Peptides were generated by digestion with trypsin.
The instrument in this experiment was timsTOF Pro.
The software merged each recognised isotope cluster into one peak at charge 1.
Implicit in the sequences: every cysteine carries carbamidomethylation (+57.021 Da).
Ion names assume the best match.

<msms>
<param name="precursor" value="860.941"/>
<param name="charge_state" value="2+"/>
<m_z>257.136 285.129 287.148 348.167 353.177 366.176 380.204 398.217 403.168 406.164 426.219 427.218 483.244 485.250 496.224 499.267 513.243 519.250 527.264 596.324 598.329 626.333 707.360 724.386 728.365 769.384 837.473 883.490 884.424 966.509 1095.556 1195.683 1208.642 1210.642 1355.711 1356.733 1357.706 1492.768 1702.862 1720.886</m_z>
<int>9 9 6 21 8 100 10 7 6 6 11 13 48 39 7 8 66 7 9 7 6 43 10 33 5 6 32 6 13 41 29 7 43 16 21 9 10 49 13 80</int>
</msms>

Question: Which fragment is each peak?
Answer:
- 426.219: y3
- 483.244: y4
- 596.324: y5
- 724.386: y6
- 837.473: y7
- 966.509: y8
- 1095.556: y9
- 1208.642: y10
- 1355.711: y11
- 1492.768: y12
- 366.176: b3
- 513.243: b4
- 626.333: b5
- 884.424: b7
- 707.360: y6-NH3
- 348.167: b3-H2O
- 485.250: a4
- 1720.886: precursor
- 398.217: int(LHF)
- 519.250: int(FLEE)
- 527.264: int(HFLE)

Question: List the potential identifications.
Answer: DLHFLEELQLGHNR, 99%

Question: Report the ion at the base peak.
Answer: Ion b3 is the peak at m/z 366.176: the first 3 residues (DLH), charge 1+.

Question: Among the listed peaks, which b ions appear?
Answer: b3, b4, b5 and b7.

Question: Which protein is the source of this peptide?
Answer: Insulin-like growth factor-binding protein complex acid labile subunit (IGFALS, P35858), residues 312 to 325.

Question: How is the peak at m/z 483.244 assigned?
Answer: m/z 483.244 is y4: the last 4 residues (GHNR), charge 1+.